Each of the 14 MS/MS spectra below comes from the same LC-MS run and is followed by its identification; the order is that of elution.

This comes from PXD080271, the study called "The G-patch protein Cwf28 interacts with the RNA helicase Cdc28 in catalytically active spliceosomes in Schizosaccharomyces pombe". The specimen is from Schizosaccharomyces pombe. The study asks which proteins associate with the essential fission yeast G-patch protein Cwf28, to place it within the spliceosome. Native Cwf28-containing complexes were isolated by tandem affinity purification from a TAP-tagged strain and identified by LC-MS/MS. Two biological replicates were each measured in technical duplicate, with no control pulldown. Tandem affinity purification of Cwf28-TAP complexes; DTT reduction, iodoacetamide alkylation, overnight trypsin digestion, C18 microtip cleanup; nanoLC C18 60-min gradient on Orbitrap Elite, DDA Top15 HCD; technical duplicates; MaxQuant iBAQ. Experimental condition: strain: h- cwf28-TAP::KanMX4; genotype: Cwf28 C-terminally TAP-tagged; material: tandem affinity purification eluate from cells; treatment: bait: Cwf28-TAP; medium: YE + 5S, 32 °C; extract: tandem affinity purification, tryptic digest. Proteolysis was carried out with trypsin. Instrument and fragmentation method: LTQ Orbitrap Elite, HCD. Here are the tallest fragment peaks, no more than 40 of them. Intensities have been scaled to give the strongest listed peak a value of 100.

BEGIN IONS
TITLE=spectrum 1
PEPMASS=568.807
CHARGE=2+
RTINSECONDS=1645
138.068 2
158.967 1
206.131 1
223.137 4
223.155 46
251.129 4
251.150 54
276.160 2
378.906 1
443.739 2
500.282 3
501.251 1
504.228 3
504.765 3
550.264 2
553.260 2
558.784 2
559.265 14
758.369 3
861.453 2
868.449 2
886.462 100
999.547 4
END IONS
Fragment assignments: 886.462: y7; 251.150: b2; 223.155: a2; 999.547: y8; 500.282: y8 2+; 276.160: y2; 861.453: b7; 868.449: y7-H2O; 443.739: y7 2+
Potential peptides: {"HIPVREEEK": "90%"}
Elemental formula: C49H81N15O16
Organism: Schizosaccharomyces pombe
Measured neutral mass: 1135.599 Da
Order not shown by the fragments: P3-E7, E8-K9

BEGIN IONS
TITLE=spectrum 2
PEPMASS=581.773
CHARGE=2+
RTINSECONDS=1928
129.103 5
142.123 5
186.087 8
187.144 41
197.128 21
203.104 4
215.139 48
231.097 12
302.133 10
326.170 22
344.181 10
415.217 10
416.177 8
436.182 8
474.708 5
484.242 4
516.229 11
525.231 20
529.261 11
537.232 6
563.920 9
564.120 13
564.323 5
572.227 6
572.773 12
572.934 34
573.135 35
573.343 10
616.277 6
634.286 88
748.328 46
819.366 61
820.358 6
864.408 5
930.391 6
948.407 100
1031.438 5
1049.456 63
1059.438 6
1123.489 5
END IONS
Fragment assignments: 948.407: y8; 634.286: y5; 1049.456: y9; 819.366: y7; 215.139: b2; 748.328: y6; 187.144: a2; 326.170: b3-H2O; 197.128: b2-H2O; 525.231: y9 2+; 572.773: prec-H2O 2+; 231.097: TE internal; 516.229: y9-H2O 2+; 529.261: b5; 415.217: b4; 344.181: b3; 302.133: TEA internal; 416.177: TEAN internal; 436.182: y3; 186.087: AN internal; 537.232: y4; 930.391: y8-H2O; 616.277: y5-H2O; 474.708: y8 2+; 1031.438: y9-H2O; 129.103: y1-H2O; 203.104: TE-CO internal
Potential peptides: {"ITEANPTC(cam)EK": "99%"}
Elemental formula: C47H79N13O19S
Organism: Schizosaccharomyces pombe
Measured neutral mass: 1161.531 Da
Order not shown by the fragments: C8-K10

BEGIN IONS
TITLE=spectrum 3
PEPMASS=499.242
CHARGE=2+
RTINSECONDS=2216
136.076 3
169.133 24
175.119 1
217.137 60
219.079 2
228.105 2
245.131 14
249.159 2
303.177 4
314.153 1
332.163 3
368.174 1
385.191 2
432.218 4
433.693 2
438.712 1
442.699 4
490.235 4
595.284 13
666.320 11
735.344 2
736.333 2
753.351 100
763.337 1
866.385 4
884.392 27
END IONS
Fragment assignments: 753.351: y6; 217.137: a2; 884.392: y7; 245.131: b2; 595.284: y4; 666.320: y5; 303.177: y2; 866.385: y7-H2O; 442.699: y7 2+; 490.235: prec-H2O 2+; 432.218: y3; 332.163: b3; 136.076: Y immonium; 433.693: y7-H2O 2+; 735.344: y6-H2O; 385.191: b4-H2O; 219.079: MS internal; 175.119: y1; 314.153: b3-H2O; 368.174: y6-H2O 2+
Potential peptides: {"IMSAYEQR": "99%"}
Elemental formula: C42H68N12O14S
Organism: Schizosaccharomyces pombe
Measured neutral mass: 996.469 Da
Order not shown by the fragments: none

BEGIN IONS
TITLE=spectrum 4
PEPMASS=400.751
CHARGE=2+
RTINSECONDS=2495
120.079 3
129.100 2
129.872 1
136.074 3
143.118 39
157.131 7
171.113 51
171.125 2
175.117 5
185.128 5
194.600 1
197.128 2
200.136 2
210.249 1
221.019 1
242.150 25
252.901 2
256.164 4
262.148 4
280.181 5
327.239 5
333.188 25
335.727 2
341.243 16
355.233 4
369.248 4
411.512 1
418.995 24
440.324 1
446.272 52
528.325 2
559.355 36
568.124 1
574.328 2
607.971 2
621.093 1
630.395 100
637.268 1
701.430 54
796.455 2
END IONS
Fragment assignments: 630.395: y6; 701.430: y7; 446.272: y4; 171.113: b2; 143.118: a2; 559.355: y5; 242.150: b3; 333.188: y3; 185.128: AL internal; 280.181: y5 2+; 327.239: a4; 175.117: y1; 355.233: b4; 256.164: AAL internal; 369.248: AALL internal; 262.148: y2
Potential peptides: {"VAALLASR": "99%"}
Elemental formula: C35H65N11O10
Organism: Schizosaccharomyces pombe
Measured neutral mass: 799.487 Da
Order not shown by the fragments: none

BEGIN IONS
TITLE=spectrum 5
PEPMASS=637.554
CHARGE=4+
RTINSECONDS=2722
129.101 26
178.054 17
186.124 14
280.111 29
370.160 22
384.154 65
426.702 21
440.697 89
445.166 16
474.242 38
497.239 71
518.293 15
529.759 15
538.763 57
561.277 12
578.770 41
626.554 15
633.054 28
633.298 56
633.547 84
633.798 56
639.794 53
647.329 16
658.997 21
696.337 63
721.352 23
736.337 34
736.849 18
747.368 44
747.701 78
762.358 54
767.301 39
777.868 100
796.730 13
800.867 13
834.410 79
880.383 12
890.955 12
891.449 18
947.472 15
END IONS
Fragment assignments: 777.868: y13 2+; 440.697: b7 2+; 633.547: prec-NH3 4+ isotope; 834.410: y14 2+; 747.701: y19 3+ isotope; 497.239: b8 2+; 384.154: b6 2+; 696.337: y12 2+; 538.763: y9 2+; 633.798: prec-NH3 4+ 2nd isotope; 633.298: prec-NH3 4+; 762.358: y6; 639.794: y11 2+; 747.368: y19 3+; 578.770: b9 2+; 767.301: b6; 474.242: y8 2+; 736.337: b12 2+; 280.111: a2; 633.054: prec-H2O 4+; 658.997: y17 3+; 891.449: y15 2+ isotope; 647.329: y5; 445.166: b3; 518.293: y4; 947.472: y8; 529.759: y9-H2O 2+; 186.124: GK internal; 800.867: b13 2+; 890.955: y15 2+; 880.383: b7
Potential peptides: {"C(cam)FHQGHLLYLSDEGKDETLER": "99%"}
Elemental formula: C110H167N31O37S
Organism: Schizosaccharomyces pombe
Measured neutral mass: 2546.187 Da
Order not shown by the fragments: C1-F2, G5-H6, S11-D12, G14-K15, T18-R21

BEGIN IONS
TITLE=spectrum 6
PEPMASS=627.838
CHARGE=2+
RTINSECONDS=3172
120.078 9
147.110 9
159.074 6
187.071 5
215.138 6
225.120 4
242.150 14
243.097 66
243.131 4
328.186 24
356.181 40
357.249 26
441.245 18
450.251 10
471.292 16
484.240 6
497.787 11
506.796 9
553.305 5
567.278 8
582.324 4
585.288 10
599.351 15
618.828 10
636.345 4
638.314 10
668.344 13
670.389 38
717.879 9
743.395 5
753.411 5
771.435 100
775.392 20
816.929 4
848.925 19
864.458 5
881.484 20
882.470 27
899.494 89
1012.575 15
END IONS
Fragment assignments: 771.435: y7; 899.494: y8; 243.097: b2; 356.181: b3; 670.389: y6; 882.470: y8-NH3; 357.249: y3; 328.186: a3; 881.484: y8-H2O; 441.245: y8-H2O 2+; 471.292: y4; 599.351: y5; 1012.575: y9; 242.150: IQ internal; 497.787: y9-H2O 2+; 450.251: y8 2+; 618.828: prec-H2O 2+; 638.314: b6-H2O; 585.288: b5; 506.796: y9 2+; 567.278: b5-H2O; 484.240: b4; 582.324: y5-NH3
Potential peptides: {"(ac)-AEIQTAQNPLK": "99%"}
Elemental formula: C54H91N15O19
Organism: Schizosaccharomyces pombe
Measured neutral mass: 1253.661 Da
Order not shown by the fragments: A1-E2, P9-K11

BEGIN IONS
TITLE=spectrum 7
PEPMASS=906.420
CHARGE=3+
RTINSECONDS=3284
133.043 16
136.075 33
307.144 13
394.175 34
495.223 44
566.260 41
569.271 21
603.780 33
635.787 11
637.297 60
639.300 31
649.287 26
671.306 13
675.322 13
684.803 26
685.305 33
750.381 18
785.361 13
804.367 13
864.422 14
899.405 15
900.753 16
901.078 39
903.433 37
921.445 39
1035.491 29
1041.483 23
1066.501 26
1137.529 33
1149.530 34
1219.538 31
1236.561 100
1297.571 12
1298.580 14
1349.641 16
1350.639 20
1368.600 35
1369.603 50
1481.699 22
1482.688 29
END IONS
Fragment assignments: 1236.561: y12; 637.297: y6; 1369.603: b12 isotope; 495.223: y4; 566.260: y5; 921.445: y9; 903.433: b8; 1368.600: b12; 394.175: y3; 1149.530: y11; 685.305: b12 2+ isotope; 136.075: Y immonium; 1137.529: b10; 1219.538: y12-NH3; 1035.491: y10; 684.803: b12 2+; 1066.501: b9; 649.287: b11 2+; 1481.699: b13; 569.271: b10 2+; 1350.639: y13 isotope; 750.381: y7; 900.753: prec-NH3 3+; 1349.641: y13; 133.043: C(cam) immonium; 899.405: y17-NH3 2+; 1298.580: b11 isotope; 864.422: y8; 804.367: b7; 675.322: b6; 307.144: y2; 1297.571: b11
Potential peptides: {"LFGHGYEVYAC(cam)AISNNGNIAATSC(cam)K": "99%"}
Elemental formula: C117H177N33O38S2
Organism: Schizosaccharomyces pombe
Measured neutral mass: 2716.238 Da
Order not shown by the fragments: L1-Y6, C24-K25

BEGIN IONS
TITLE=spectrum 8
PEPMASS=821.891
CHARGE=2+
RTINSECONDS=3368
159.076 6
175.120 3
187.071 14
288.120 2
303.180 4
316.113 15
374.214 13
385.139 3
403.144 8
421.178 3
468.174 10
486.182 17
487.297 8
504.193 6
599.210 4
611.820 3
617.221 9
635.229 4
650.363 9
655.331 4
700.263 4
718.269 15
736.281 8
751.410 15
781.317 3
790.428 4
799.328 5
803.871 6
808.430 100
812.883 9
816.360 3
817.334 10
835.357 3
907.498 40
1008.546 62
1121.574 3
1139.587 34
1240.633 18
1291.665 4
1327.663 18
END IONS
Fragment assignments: 808.430: y7; 1008.546: y9; 907.498: y8; 1139.587: y10; 1327.663: y12; 1240.633: y11; 486.182: b5-H2O; 316.113: b3; 751.410: y6; 718.269: b7-H2O; 187.071: b2; 374.214: y3; 817.334: b8-H2O; 812.883: prec-H2O 2+; 650.363: y5; 617.221: b6-H2O; 487.297: y4; 736.281: b7; 403.144: b4; 159.076: a2; 504.193: b5; 635.229: b6; 655.331: y12-H2O 2+; 303.180: y2; 1121.574: y10-H2O; 175.120: y1; 611.820: y11-H2O 2+; 385.139: b4-H2O; 421.178: STMT internal; 835.357: b8; 288.120: a3
Potential peptides: {"DAESTMTVGTYLAQR": "99%"}
Elemental formula: C68H111N19O26S
Organism: Schizosaccharomyces pombe
Measured neutral mass: 1641.767 Da
Order not shown by the fragments: D1-A2

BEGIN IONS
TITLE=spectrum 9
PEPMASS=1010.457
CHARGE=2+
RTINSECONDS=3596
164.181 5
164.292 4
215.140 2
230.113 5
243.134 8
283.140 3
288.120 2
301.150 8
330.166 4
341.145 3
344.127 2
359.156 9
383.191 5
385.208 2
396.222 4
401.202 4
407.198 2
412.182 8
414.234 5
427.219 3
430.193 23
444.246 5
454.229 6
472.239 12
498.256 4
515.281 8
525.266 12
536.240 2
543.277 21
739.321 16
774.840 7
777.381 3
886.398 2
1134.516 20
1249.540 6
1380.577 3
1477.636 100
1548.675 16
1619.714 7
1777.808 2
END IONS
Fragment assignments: 1477.636: y12; 543.277: b6; 1134.516: y9; 739.321: y12 2+; 1548.675: y13; 472.239: b5; 525.266: b6-H2O; 359.156: ESAA internal; 515.281: a6; 301.150: SAAA internal; 243.134: b2; 1619.714: y14; 774.840: y13 2+; 1249.540: y10; 454.229: b5-H2O; 230.113: SAA internal; 444.246: a5; 383.191: b4-H2O; 401.202: b4; 330.166: b3; 1380.577: y11; 777.381: y6; 344.127: PMD internal; 215.140: a2; 407.198: y3; 536.240: y4; 288.120: ESA internal; 886.398: b9
Potential peptides: {"IESAAAPMDPMEQLEMEK": "99%"}
Elemental formula: C84H138N20O31S3
Organism: Schizosaccharomyces pombe
Measured neutral mass: 2018.899 Da
Order not shown by the fragments: I1-E2, P10-E12, Q13-L14, M16-K18

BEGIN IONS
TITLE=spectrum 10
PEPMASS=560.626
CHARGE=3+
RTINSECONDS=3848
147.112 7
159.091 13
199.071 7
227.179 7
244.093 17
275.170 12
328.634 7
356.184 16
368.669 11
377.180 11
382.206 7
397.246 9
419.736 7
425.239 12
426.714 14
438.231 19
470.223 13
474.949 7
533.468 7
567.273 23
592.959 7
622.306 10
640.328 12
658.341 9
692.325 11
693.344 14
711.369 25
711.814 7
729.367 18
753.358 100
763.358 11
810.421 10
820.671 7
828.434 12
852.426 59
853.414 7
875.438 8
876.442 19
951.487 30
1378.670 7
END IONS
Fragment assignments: 753.358: y5; 852.426: y6; 951.487: y7; 711.369: b7-H2O; 567.273: y4; 438.231: y3; 729.367: b7; 426.714: y6 2+; 159.091: W immonium; 275.170: y2; 425.239: b4-H2O; 640.328: b6-H2O; 828.434: b8; 377.180: y5 2+; 368.669: y5-NH3 2+; 810.421: b8-H2O; 658.341: b6; 147.112: y1; 199.071: b2-H2O
Potential peptides: {"ESLLQSAVVWEYQK": "99%"}
Elemental formula: C77H118N18O24
Organism: Schizosaccharomyces pombe
Measured neutral mass: 1678.856 Da
Order not shown by the fragments: E1-S6

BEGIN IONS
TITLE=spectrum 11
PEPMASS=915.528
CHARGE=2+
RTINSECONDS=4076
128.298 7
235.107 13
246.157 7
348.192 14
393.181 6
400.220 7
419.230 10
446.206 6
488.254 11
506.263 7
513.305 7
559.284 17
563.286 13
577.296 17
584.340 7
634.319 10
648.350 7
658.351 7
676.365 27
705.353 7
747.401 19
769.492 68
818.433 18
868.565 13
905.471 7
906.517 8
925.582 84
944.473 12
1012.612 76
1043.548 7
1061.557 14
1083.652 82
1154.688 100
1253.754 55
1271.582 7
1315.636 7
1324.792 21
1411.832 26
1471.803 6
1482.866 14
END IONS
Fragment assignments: 1154.688: y12; 925.582: y9; 1083.652: y11; 1012.612: y10; 769.492: y7; 1253.754: y13; 676.365: b7; 1411.832: y15; 1324.792: y14; 747.401: b8; 818.433: b9; 577.296: b6; 559.284: b6-H2O; 1061.557: b12; 1482.866: y16; 348.192: b3; 235.107: b2; 868.565: y8; 944.473: b11-H2O; 488.254: b5-H2O; 419.230: b4; 906.517: prec-H2O 2+; 1043.548: b12-H2O; 905.471: b10; 246.157: y2; 658.351: b7-H2O; 506.263: b5; 1471.803: b16
Potential peptides: {"YAIASAVAASGVPSLLLAR": "99%"}
Elemental formula: C83H140N22O24
Organism: Schizosaccharomyces pombe
Measured neutral mass: 1829.041 Da
Order not shown by the fragments: Y1-A2, P13-L16, A18-R19

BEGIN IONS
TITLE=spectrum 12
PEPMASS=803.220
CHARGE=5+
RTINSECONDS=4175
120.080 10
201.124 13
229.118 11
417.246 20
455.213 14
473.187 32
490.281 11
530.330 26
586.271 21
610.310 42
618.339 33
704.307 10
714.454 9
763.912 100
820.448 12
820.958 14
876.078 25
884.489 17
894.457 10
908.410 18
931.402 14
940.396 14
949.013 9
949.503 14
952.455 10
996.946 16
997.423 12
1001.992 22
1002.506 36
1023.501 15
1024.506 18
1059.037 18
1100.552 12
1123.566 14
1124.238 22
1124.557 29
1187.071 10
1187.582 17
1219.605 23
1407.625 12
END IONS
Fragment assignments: 763.912: y13 2+; 473.187: DEVE internal; 530.330: y4; 1001.992: b17 2+; 417.246: y3; 908.410: b8; 884.489: y15 2+; 1187.582: b20 2+ isotope; 820.448: y14 2+; 952.455: b16 2+; 1187.071: b20 2+; 949.013: y16 2+; 714.454: y6
Potential peptides: {"HLENLGDEVEQDWKPLVIEQIPTRDDVEAILLER": "90%"}
Elemental formula: C177H283N47O59
Organism: Schizosaccharomyces pombe
Measured neutral mass: 4011.064 Da
Order not shown by the fragments: H1-E8, V9-L16, P22-E28, A29-I30, L32-R34

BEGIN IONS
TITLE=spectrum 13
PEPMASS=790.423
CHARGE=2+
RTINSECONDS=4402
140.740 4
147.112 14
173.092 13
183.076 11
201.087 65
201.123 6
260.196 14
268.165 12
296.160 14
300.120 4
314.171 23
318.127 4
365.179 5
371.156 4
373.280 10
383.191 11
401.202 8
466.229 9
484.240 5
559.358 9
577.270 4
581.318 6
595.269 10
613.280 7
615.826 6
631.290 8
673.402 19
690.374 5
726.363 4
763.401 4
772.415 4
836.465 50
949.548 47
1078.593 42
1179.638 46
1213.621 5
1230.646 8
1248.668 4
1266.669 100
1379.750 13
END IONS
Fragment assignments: 1266.669: y10; 201.087: b2; 836.465: y6; 949.548: y7; 1179.638: y9; 1078.593: y8; 314.171: b3; 673.402: y5; 260.196: y2; 296.160: b3-H2O; 147.112: y1; 173.092: a2; 1379.750: y11; 383.191: b4-H2O; 183.076: b2-H2O; 373.280: y3; 559.358: y4; 401.202: b4; 631.290: b6; 613.280: b6-H2O; 201.123: IS internal; 581.318: y9-H2O 2+; 690.374: y11 2+; 484.240: b5-H2O; 1248.668: y10-H2O; 300.120: STE-H2O internal; 726.363: b7-H2O; 318.127: STE internal
Potential peptides: {"EAISTELYNWLLK": "99%"}
Elemental formula: C74H114N16O22
Organism: Schizosaccharomyces pombe
Measured neutral mass: 1578.831 Da
Order not shown by the fragments: E1-A2

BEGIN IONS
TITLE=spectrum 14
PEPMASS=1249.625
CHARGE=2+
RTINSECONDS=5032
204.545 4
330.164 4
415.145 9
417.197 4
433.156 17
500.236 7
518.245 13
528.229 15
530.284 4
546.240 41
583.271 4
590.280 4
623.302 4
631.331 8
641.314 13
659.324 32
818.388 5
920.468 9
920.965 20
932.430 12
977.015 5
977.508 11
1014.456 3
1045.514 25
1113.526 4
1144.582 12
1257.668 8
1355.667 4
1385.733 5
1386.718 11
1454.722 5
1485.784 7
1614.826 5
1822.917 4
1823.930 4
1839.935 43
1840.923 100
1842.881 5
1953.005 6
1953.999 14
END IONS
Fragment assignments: 1839.935: y16; 546.240: b5; 659.324: b6; 1045.514: y9; 433.156: b4; 528.229: b5-H2O; 641.314: b6-H2O; 518.245: a5; 932.430: y8; 1144.582: y10; 977.508: y17 2+ isotope; 415.145: b4-H2O; 920.468: y16 2+; 631.331: a6; 1257.668: y11; 1953.005: y17; 977.015: y17 2+; 818.388: y7; 1385.733: y12; 1823.930: y16-NH3 isotope; 330.164: TDI internal; 1113.526: b10; 590.280: y5; 417.197: STDI internal; 583.271: PEEVQ internal; 1822.917: y16-NH3; 1014.456: b9
Potential peptides: {"ESTDILPEEVQLVLNDLNDDVK": "99%"}
Elemental formula: C107H176N26O42
Organism: Schizosaccharomyces pombe
Measured neutral mass: 2497.235 Da
Order not shown by the fragments: E1-D4, P7-E9, D16-L17, N18-K22